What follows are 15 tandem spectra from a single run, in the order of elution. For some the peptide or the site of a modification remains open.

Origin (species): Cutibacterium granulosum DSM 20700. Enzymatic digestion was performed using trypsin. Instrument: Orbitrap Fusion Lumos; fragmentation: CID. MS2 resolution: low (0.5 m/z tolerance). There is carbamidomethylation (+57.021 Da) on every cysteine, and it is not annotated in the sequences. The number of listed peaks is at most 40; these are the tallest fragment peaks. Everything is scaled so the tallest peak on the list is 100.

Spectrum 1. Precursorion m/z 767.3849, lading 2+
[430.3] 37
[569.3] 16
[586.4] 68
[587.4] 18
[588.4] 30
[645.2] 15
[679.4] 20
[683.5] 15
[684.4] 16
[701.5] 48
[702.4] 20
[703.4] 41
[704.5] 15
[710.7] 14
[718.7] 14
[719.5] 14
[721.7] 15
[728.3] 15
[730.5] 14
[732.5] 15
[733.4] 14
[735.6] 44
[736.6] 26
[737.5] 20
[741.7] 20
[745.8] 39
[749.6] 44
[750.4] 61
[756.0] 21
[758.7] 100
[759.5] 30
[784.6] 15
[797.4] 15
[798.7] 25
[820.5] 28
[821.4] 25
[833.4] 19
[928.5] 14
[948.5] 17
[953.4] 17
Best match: AIGSFLEN(deam)DRSPAR
Match confidence: 60%
Could also be: other (40%)
Neutral mass: 1532.755 Da
Annotated peaks: y4+ at 430.3, y5-NH3+ at 569.3, y5+ at 586.4, y5+ isotope at 587.4, y6-NH3+ at 684.4, y6+ at 701.5, y6+ isotope at 702.4, precursor-H2O++ at 758.7, b8+ at 833.4, y8-NH3+ at 928.5, b9+ at 948.5

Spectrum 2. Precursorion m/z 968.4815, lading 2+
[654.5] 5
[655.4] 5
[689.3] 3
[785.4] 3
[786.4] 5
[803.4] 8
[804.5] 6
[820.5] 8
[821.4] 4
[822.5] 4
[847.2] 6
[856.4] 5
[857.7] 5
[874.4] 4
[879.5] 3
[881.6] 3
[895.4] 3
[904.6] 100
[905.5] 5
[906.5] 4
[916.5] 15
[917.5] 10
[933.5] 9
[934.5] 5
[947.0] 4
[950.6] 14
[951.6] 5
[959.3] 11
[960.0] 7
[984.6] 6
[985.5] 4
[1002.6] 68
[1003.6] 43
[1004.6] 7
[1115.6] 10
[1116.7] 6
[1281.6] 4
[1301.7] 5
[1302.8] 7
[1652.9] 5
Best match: IMNFQWLPPSHYHHK at M+1
Match confidence: 45%
Could also be: IMN(deam)FQWLPPSHYHHK (35%); IMNFQ(deam)WLPPSHYHHK (10%)
Deamidation and a 13C precursor both add about 1 Da.
Neutral mass: 1934.948 Da (M+1 peak)
Annotated peaks (first sequence): b6-NH3+ at 803.4, b6+ at 820.5, b6+ isotope at 821.4, b7-NH3+ at 916.5, b7-NH3+ isotope at 917.5, b7+ at 933.5, b7+ isotope at 934.5, precursor-H2O++ at 959.3, y8-H2O+ at 984.6, y8+ at 1002.6, y8+ isotope at 1003.6, y9+ at 1115.6, y9+ isotope at 1116.7, y10+ at 1301.7

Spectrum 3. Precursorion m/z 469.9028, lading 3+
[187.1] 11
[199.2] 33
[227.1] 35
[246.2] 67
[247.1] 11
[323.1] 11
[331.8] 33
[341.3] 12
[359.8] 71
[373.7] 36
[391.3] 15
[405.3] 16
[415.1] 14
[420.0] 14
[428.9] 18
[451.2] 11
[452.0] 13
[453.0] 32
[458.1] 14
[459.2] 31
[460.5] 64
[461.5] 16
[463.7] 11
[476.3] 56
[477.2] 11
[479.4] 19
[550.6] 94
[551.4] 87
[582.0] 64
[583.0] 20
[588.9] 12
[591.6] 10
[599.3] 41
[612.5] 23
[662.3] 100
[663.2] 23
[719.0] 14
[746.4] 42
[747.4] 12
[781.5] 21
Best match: ALREEFWN(deam)DVK
Match confidence: 95%
Share of listed intensity explained: 43%
Neutral mass: 1406.687 Da
Residues the ladder does not order: A1-L2, N8-D9, V10-K11
Annotated peaks: y2+ at 246.2, y5++ at 331.8, b3+ at 341.3, b6++ at 373.7, y6++ at 405.3, y4+ at 476.3, y4+ isotope at 477.2, b9++ at 582.0, b5+ at 599.3, y9++ at 612.5, y5+ at 662.3, y5+ isotope at 663.2, b6+ at 746.4, b6+ isotope at 747.4

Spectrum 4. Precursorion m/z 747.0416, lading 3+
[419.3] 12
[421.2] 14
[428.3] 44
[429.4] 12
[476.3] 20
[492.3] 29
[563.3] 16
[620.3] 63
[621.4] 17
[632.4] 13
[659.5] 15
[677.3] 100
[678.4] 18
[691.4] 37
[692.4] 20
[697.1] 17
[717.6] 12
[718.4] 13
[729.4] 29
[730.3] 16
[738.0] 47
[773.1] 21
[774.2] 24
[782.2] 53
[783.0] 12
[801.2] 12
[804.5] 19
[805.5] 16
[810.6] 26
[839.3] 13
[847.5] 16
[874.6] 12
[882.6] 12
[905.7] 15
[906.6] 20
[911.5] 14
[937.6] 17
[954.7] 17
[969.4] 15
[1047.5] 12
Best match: KQYPN(deam)DTFVNLAVAGGSGSNAK
Match confidence: 40%
Could also be: KQ(deam)YPNDTFVNLAVAGGSGSNAK (30%); KQYPNDTFVN(deam)LAVAGGSGSNAK (15%); other (15%)
Too few site-determining ions to place the modification firmly.
Neutral mass: 2238.103 Da
Annotated peaks (first sequence): y4+ at 419.3, y5+ at 476.3, y6+ at 563.3, y7+ at 620.3, y7+ isotope at 621.4, b5+ at 632.4, y8+ at 677.3, y8+ isotope at 678.4, b12++ at 697.1, b14++ at 782.2, y17++ at 804.5, b15++ at 810.6, b16++ at 839.3, y10+ at 847.5, b17++ at 882.6, b19++ at 954.7

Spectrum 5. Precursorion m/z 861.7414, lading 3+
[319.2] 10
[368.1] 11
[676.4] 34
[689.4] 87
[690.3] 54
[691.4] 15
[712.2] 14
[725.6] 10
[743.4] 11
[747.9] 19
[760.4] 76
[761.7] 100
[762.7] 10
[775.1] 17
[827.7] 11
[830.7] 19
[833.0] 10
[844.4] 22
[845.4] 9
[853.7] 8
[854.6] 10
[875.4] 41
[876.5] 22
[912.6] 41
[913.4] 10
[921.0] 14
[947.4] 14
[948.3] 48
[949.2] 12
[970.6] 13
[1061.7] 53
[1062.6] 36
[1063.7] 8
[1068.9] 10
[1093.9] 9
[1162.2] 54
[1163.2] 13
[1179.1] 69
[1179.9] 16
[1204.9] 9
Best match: FIGETLQ(deam)MHHDLVWDAPASDGSR
Match confidence: 70%
Could also be: FIGETLQMHHDLVWDAPASDGSR at M+1 (5%); other (25%)
Deamidation and a 13C precursor both add about 1 Da.
Neutral mass: 2582.202 Da
Annotated peaks (first sequence): y3+ at 319.2, y7+ at 689.4, y8-NH3+ at 743.4, y8+ at 760.4, b13++ at 761.7, y21+++ or b21+++ at 775.1, y9+ at 875.4, y9+ isotope at 876.5, b15++ at 912.6, b16++ at 948.3, y10+ at 1061.7, y10+ isotope at 1062.6, y19++ at 1068.9, y21++ at 1162.2, b22++ at 1204.9

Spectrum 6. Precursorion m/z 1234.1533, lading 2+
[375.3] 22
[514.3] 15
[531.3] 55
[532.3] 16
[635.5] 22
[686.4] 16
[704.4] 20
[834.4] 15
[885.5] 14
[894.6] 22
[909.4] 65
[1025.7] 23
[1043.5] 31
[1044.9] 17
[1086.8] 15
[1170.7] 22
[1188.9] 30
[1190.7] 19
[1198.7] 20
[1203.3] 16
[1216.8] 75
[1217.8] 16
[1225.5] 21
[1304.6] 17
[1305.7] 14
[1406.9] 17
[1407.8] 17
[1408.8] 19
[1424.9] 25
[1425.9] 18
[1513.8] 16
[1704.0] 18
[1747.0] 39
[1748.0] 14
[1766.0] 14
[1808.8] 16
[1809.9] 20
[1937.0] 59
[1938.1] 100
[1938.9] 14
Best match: SKFVIEPLEPGFGYTVGN(deam)SLRR
Match confidence: 80%
Could also be: other (20%)
Neutral mass: 2466.292 Da
Annotated peaks: y4-NH3+ at 514.3, y4+ at 531.3, y4+ isotope at 532.3, b6-H2O+ or y6-NH3+ at 686.4, b6+ at 704.4, y15++ at 834.4, y8-H2O+ at 885.5, b9-H2O+ at 1025.7, b9+ at 1043.5, y21++ at 1190.7, precursor-H2O++ at 1225.5, y13-H2O+ at 1406.9, y13-H2O+ isotope at 1407.8, y13+ at 1424.9, y13+ isotope at 1425.9, b16-H2O+ at 1747.0, b18+ at 1937.0

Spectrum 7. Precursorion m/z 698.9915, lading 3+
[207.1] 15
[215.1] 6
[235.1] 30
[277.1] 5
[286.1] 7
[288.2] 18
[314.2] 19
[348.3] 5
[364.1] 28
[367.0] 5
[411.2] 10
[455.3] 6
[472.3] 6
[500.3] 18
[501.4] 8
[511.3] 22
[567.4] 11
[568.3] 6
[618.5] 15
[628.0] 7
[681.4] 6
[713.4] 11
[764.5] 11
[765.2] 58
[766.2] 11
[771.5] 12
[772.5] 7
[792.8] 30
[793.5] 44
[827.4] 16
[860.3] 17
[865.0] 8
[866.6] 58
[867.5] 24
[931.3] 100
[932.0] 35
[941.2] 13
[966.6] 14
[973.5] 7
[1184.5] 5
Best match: YAEFGEYYVSN(deam)GFGVVHR
Match confidence: 90%
Share of listed intensity explained: 60%
Neutral mass: 2093.953 Da
Residues the ladder does not order: E6-Y7, Y8-V9, S10-N11, G12-F13, G14-V15, V16-R18
Annotated peaks: a2+ at 207.1, b2+ at 235.1, b3+ at 364.1, y3+ at 411.2, b4+ at 511.3, y5+ at 567.4, y11++ at 618.5, y13++ at 764.5, b13++ at 765.2, y7+ at 771.5, y7+ isotope at 772.5, y14++ at 792.8, b7+ at 860.3, y15++ at 866.6, y16++ at 931.3, y17++ at 966.6, y9+ at 973.5

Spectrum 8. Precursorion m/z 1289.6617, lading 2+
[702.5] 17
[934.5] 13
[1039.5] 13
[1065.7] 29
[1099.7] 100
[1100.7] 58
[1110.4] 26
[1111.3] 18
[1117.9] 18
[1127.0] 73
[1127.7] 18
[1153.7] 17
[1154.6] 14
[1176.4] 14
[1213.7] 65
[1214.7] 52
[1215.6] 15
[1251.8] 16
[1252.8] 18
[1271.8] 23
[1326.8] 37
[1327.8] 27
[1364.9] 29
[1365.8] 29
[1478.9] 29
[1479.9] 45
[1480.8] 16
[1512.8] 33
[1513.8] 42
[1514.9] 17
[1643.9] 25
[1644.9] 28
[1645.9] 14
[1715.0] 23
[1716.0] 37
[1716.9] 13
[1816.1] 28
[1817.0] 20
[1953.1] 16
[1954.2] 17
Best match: LLVPAMHTAMWLNPATQENAAAAR at M+1
Match confidence: 70%
Could also be: LLVPAMHTAMWLN(deam)PATQENAAAAR (15%); other (15%)
Deamidation and a 13C precursor both add about 1 Da.
Neutral mass: 2577.309 Da (M+1 peak)
Annotated peaks (first sequence): y7+ at 702.5, b10+ at 1065.7, y11+ at 1099.7, y11+ isotope at 1100.7, y21++ at 1127.0, y22++ at 1176.4, y12+ at 1213.7, y12+ isotope at 1214.7, b11+ at 1251.8, y13+ at 1326.8, y13+ isotope at 1327.8, b12+ at 1364.9, b12+ isotope at 1365.8, b13+ at 1478.9, y14+ at 1512.8, y15+ at 1643.9, y15+ isotope at 1644.9, y16+ at 1715.0, y17+ at 1816.1, y17+ isotope at 1817.0, y18+ at 1953.1, y18+ isotope at 1954.2

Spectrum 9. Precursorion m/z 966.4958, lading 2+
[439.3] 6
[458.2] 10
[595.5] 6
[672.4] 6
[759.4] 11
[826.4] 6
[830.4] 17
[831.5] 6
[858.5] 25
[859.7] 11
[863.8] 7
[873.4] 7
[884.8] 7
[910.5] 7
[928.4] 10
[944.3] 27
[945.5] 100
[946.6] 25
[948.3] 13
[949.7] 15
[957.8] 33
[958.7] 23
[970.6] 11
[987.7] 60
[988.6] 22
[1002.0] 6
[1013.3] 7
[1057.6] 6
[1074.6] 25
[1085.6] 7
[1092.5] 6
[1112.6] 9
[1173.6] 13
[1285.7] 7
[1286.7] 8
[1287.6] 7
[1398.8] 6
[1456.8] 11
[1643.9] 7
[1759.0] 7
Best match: RVNFELAN(deam)EWGNLVNR
Match confidence: 90%
Share of listed intensity explained: 70%
Neutral mass: 1930.977 Da
Residues the ladder does not order: R1-E5, G11-V14, N15-R16
Annotated peaks: y6+ at 672.4, b6+ at 759.4, b7+ at 830.4, b7+ isotope at 831.5, y7+ at 858.5, y7+ isotope at 859.7, b8-NH3+ at 928.4, b8+ at 945.5, b8+ isotope at 946.6, precursor-H2O++ at 957.8, y8-NH3+ at 970.6, y8+ at 987.7, y8+ isotope at 988.6, b9-NH3+ at 1057.6, b9+ at 1074.6, y9-NH3+ at 1085.6, y10+ at 1173.6, y11+ at 1286.7, y11+ isotope at 1287.6, y12-NH3+ at 1398.8, b14+ at 1643.9, y15-NH3+ at 1759.0

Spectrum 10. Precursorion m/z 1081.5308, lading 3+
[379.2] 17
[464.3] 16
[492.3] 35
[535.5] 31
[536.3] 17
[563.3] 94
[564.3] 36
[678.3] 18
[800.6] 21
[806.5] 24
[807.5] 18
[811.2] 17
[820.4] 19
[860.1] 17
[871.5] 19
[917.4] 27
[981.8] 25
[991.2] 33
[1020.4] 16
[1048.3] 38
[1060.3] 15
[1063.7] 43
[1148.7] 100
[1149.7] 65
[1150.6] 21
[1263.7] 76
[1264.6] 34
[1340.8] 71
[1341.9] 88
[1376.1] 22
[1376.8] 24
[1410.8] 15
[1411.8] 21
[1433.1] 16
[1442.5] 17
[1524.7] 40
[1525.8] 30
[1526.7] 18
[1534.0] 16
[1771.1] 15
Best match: LGAHLAPGTTVMHEGFVNFN(deam)AGTLGASMVEGR
Match confidence: 70%
Could also be: LGAHLAPGTTVMHEGFVN(deam)FNAGTLGASMVEGR (15%)
Too few site-determining ions to place the modification firmly.
Neutral mass: 3241.571 Da
Annotated peaks (first sequence): b4+ at 379.2, a5+ at 464.3, b5+ at 492.3, b6+ at 563.3, b6+ isotope at 564.3, y6+ at 678.3, b9-H2O+ at 800.6, y8+ at 806.5, b17++ at 860.1, b18++ at 917.4, b19-H2O++ at 981.8, y10+ at 1020.4, b20++ at 1048.3, y12+ at 1148.7, y13+ or y24++ at 1263.7, y26++ at 1340.8, y27++ at 1376.1, y14+ at 1410.8, y28++ or b29-H2O++ at 1433.1, y15+ at 1524.7, y15+ isotope at 1525.8, y17+ at 1771.1

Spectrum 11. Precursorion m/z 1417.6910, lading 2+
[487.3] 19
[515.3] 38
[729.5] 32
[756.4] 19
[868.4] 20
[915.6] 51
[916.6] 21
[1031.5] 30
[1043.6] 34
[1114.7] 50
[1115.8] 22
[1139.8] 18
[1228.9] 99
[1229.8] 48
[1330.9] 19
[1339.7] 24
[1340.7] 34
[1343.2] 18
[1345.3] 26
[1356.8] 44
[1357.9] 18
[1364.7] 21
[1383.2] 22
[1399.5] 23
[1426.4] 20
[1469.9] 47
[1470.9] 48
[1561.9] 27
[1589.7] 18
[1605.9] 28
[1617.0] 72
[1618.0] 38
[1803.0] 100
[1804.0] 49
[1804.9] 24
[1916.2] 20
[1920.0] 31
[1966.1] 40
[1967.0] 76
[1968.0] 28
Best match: NPATGANELYGEFLQN(deam)AQGEDVVAGIR
Match confidence: 60%
Could also be: NPATGANELYGEFLQNAQGEDVVAGIR at M+1 (25%); other (15%)
Deamidation and a 13C precursor both add about 1 Da.
Neutral mass: 2833.367 Da
Annotated peaks (first sequence): y5+ at 515.3, y7+ at 729.5, b9+ at 868.4, y9+ at 915.6, y9+ isotope at 916.6, b10+ at 1031.5, y10+ at 1043.6, y11+ at 1114.7, y11+ isotope at 1115.8, y13-H2O+ at 1339.7, b13+ at 1364.7, y14+ at 1470.9, b15+ at 1605.9, y17+ at 1804.0, y17+ isotope at 1804.9, b18+ at 1920.0, y18+ at 1967.0, y18+ isotope at 1968.0

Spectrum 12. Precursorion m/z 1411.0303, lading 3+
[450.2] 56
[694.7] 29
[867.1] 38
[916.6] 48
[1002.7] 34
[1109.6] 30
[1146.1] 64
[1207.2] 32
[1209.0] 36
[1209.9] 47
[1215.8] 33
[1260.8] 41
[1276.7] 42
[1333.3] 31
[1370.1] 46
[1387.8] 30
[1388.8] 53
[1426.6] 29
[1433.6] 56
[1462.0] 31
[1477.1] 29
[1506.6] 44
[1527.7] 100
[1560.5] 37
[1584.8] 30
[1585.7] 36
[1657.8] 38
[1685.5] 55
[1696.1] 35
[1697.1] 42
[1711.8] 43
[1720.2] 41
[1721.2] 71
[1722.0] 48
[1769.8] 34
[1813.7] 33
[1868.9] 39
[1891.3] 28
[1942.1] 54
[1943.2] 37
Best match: TMIMQSVANSITTNN(deam)PEAHLMIVLVDERPEEVTDFQR at M+1
Match confidence: 70%
Could also be: TMIMQSVANSITTN(deam)NPEAHLMIVLVDERPEEVTDFQR at M+1 (20%)
Neutral mass: 4230.069 Da (M+1 peak)
Annotated peaks (first sequence): y3+ at 450.2, y14++ at 867.1, y15++ at 916.6, y10+ at 1276.7, y23++ at 1370.1, y11-H2O+ at 1387.8, y24++ at 1426.6, y25++ at 1477.1, y26++ at 1527.7, y30++ at 1720.2, y31++ at 1769.8, y32++ at 1813.7, b34++ at 1891.3

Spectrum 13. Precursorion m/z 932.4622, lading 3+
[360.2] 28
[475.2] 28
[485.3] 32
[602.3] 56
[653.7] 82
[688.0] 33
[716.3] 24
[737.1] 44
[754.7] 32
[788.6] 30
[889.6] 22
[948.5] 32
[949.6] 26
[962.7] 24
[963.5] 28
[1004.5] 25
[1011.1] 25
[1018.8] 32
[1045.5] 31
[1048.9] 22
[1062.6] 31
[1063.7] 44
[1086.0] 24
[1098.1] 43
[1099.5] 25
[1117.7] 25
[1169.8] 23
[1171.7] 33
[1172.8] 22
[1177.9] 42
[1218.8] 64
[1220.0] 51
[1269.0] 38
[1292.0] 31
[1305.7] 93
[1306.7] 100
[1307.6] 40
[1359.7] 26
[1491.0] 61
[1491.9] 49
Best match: FTVGINDDVTN(deam)LSLPYTDLDIEDPK
Match confidence: 25%
Could also be: FTVGIN(deam)DDVTNLSLPYTDLDIEDPK (25%); other (50%)
Too few site-determining ions to place the modification firmly.
Neutral mass: 2794.365 Da
Annotated peaks (first sequence): y11++ at 653.7, y6+ at 716.3, b14-H2O++ at 737.1, y9+ at 1045.5, b10+ at 1062.6, b20++ at 1098.1, y11+ at 1305.7, b13-H2O+ at 1359.7, b14+ at 1491.0, b14+ isotope at 1491.9

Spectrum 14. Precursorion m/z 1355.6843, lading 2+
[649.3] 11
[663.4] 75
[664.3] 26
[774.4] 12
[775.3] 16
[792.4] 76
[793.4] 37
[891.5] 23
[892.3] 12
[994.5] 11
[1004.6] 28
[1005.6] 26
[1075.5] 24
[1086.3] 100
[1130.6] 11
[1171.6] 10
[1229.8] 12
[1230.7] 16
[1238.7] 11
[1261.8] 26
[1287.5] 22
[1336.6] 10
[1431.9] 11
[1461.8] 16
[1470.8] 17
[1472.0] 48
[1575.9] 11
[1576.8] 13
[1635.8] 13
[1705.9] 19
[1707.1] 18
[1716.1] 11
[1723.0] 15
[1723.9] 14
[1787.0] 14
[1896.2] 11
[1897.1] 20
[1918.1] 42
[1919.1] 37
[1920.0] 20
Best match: LMLQYPQLFDAQ(deam)WALVEPEDFR
Match confidence: 60%
Could also be: LMLQYPQLFDAQWALVEPEDFR at M+1 (25%)
Deamidation and a 13C precursor both add about 1 Da.
Neutral mass: 2709.354 Da
Annotated peaks (first sequence): b5+ at 649.3, y5+ at 663.4, y5+ isotope at 664.3, y6-H2O+ at 774.4, y6+ at 792.4, y6+ isotope at 793.4, y7+ at 891.5, y8+ at 1004.6, y9+ at 1075.5, y10+ at 1261.8, b12-H2O+ at 1431.9, y12+ at 1461.8, y13+ at 1576.8, b13+ at 1635.8, y14-H2O+ at 1705.9, y14-H2O+ isotope at 1707.1, y14+ at 1723.9

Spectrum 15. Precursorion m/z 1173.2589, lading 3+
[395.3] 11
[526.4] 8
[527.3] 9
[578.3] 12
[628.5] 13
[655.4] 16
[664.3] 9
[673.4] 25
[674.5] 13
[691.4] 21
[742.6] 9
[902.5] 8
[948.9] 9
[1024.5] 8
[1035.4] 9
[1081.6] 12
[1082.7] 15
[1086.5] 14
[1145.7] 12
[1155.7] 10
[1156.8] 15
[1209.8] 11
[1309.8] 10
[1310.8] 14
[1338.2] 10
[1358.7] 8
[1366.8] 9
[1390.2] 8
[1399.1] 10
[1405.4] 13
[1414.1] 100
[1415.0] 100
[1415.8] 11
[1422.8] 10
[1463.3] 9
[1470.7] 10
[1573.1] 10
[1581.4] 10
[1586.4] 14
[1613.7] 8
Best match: FSIETLPPTWN(deam)ALHIDGDTVDLGTTIMGFVGAK
Match confidence: 65%
Could also be: other (35%)
Neutral mass: 3516.755 Da
Annotated peaks: y6+ or b5+ at 578.3, y13++ at 655.4, b6-H2O+ at 673.4, b6-H2O+ isotope at 674.5, b6+ at 691.4, y10+ at 1024.5, y11+ at 1081.6, y13+ at 1309.8, b12+ at 1358.7, b26++ or y27-H2O++ at 1405.4, y27++ at 1414.1, b27++ or y28++ at 1470.7, b29++ at 1573.1